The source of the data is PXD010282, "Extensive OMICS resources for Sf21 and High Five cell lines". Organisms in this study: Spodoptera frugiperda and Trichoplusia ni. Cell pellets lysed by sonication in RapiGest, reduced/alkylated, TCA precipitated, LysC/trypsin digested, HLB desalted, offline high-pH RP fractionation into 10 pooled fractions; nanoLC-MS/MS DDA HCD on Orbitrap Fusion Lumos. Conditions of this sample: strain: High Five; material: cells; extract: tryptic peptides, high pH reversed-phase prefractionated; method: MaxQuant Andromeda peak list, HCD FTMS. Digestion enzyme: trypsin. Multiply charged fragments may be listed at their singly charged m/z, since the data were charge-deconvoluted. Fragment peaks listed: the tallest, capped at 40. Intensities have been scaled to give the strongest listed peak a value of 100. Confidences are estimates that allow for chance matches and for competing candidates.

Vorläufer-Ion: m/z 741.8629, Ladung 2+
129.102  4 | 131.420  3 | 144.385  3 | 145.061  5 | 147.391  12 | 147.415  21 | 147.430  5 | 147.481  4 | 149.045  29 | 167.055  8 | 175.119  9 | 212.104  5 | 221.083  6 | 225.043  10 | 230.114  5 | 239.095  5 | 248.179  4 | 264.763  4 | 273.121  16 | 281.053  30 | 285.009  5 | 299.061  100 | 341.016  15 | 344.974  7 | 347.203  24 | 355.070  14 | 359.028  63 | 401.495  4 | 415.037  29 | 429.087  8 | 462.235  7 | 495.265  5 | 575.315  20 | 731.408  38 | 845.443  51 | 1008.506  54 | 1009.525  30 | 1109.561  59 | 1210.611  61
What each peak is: y1 at 175.119; y3 at 347.203; y4 at 462.235; y5 at 575.315; y7 at 731.408; y8 at 845.443; y9 at 1008.506; y10 at 1109.561; y11 at 1210.611; b2 at 145.061; b3 at 273.121; QT-H2O internal at 212.104; QT internal at 230.114
Match: SGQTTYNGVIDATR - 99%
Modifications: none | Molecular formula: C61H99N19O24 | Monoisotopic mass: 1481.7110 Da | Source protein: Calcium-binding mitochondrial carrier protein Aralar1 isoform X1 (LOC113500848, A0A7E5WA69) | Residues: 567-580 | Organism: Trichoplusia ni